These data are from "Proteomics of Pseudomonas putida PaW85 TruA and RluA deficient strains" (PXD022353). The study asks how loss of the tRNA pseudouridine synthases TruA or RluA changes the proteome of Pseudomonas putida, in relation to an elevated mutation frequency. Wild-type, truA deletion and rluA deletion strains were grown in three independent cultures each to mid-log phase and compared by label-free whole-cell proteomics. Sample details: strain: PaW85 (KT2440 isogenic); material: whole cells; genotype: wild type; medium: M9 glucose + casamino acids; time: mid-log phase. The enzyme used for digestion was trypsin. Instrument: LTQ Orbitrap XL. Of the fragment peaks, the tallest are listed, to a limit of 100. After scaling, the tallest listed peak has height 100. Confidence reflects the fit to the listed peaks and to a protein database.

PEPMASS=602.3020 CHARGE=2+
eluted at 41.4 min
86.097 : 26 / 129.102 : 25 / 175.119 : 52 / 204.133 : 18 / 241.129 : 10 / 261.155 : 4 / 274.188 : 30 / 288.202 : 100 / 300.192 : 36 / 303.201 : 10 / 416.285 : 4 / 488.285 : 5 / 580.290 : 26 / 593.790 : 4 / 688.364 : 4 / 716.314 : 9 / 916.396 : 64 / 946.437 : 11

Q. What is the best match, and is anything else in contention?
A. TREEAEAELR
Certainty: very strong, 99%
Competing matches: -

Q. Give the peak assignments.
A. 175.119 (y1); 288.202 (y2); 488.285 (y4); 688.364 (y6); 946.437 (y8); 716.314 (b6); 916.396 (b8); 241.129 (b2-NH3); 593.790 (precursor-NH3 2+); 86.097 (immonium L/I)

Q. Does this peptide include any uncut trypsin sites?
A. Missed after R2; count 1.

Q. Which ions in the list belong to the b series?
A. b6 and b8.

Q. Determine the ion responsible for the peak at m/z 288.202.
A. That's y2 at m/z 288.202, in other words the last 2 residues (LR), charge 1+.